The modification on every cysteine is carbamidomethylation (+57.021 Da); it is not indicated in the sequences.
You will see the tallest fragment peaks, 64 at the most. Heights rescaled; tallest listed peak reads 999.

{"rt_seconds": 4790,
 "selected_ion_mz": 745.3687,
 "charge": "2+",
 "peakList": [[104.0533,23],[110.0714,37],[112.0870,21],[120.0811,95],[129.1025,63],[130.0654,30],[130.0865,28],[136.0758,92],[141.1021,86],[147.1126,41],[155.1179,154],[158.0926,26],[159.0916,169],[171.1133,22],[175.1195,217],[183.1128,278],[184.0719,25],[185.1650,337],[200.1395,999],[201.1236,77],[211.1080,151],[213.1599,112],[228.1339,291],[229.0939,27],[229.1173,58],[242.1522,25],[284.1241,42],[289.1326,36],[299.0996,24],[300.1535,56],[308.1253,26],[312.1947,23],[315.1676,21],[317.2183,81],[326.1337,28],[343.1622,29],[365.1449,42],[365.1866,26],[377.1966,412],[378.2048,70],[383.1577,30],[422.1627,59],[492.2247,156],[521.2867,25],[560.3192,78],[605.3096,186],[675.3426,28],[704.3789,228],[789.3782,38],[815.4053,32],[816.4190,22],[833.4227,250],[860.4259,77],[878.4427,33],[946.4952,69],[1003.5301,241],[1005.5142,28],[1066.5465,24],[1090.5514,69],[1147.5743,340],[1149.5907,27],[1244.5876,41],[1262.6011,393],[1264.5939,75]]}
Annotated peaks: 104.0533 immonium M, 112.0870 immonium R-NH3, 158.0926 y1-NH3, 171.1133 internal GL, 175.1195 y1, 185.1650 internal VI-CO, 200.1395 a2, 201.1236 internal LD-CO, 211.1080 b2-NH3, 213.1599 internal VI, 228.1339 b2, 229.1173 internal LD, 289.1326 y2-NH3, 300.1535 internal GLE, 315.1676 a3, 326.1337 b3-NH3, 343.1622 b3, 377.1966 y3, 383.1577 b4-NH3, 492.2247 y4, 605.3096 y5, 704.3789 y6, 815.4053 y7-H2O, 833.4227 y7, 946.4952 y8, 1003.5301 y9, 1090.5514 y10, 1147.5743 y11, 1244.5876 y12-H2O, 1262.6011 y12
Sequence: NLDGSGLEVIDAMR
Reliability: very strong
Modified residues: none; Formula: C61H104N18O23S; Calculated mass: 1488.7242 Da; Precursor error: -0.9 ppm; Intensity explained: 71%; Cleavages seen: 11 of 13; Protein: Prolow-density lipoprotein receptor-related protein 1 (LRP1, Q07954); Position in protein: 1770-1783; Species: Homo sapiens; Precursor neutral mass: 1488.723 Da

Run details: The sample material stems from Homo sapiens. The method of fragmentation was HCD.